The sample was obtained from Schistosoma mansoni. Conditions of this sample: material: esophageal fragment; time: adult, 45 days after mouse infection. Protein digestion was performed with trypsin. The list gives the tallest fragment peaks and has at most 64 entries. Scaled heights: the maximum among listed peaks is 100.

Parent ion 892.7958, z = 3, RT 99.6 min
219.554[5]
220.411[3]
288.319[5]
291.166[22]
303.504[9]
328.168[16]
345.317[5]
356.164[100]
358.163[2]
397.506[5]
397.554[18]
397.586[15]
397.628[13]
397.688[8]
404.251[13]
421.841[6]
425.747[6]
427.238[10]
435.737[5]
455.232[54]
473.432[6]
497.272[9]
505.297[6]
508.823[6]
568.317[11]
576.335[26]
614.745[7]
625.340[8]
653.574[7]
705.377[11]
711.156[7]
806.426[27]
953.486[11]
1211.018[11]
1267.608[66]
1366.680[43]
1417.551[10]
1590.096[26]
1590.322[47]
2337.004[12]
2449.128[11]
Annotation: 291.166: y3 +GSK | 404.251: y4 +I | 505.297: y5 +T | 576.335: y6 +A | 705.377: y7 +E | 806.426: y8 +T | 953.486: y9 +F | 1267.608: y12 +GEQ | 1366.680: y13 +V | 356.164: b3 +C(pyrocam)LV | 455.232: b4 +V | 568.317: b5 +I | 625.340: b6 +G | 328.168: a3 | 427.238: a4
Ranked matches:
1. C(pyrocam)LVVIGATTALEVVGEQFTEATIGSK, probability 0.70
2. something unlisted, probability 0.30